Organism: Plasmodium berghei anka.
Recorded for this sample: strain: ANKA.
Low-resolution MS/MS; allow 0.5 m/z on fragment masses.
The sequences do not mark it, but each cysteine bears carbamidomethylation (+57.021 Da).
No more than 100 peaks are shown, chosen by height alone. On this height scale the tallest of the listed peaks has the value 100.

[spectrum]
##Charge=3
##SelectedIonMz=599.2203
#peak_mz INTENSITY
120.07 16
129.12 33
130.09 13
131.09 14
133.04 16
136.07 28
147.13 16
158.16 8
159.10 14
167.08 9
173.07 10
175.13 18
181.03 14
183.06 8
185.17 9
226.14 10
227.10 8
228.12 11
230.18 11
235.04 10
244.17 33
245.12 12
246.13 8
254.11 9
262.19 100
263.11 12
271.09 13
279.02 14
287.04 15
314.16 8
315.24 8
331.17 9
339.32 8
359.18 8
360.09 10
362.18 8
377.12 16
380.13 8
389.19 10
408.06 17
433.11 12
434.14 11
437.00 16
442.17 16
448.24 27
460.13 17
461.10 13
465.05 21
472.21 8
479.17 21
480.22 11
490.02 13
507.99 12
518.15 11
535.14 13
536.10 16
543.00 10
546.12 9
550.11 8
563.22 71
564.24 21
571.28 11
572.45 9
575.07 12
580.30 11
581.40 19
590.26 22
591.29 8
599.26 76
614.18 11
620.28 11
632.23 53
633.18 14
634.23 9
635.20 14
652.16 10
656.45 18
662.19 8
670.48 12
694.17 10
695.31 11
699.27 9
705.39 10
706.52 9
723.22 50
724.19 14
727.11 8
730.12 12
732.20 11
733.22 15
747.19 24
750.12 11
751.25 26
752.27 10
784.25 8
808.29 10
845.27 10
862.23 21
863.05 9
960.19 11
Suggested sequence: NRYECLDDGDES(+79.97)DK
Chance of being right: 99%
Alternatives: none found
PTMs: phosphorylation on S12 | Molecular formula: C67H103N20O34PS | Mass error: -0.7 ppm | Cleavages seen: 8 of 13
Peak annotations:
y1-H2O+	129.12
immonium Y	136.07
y1+	147.13
y2-H2O+	244.17
y2+	262.19
b2+	271.09
y3-H3PO4+	331.17
y4-H3PO4+	460.13
b4+	563.22
b4+ isotope	564.24
y6-H3PO4+	632.23
y6-H3PO4+ isotope	633.18
b5+	723.22
b5+ isotope	724.19
y6+	730.12
y7+	845.27
y8+	960.19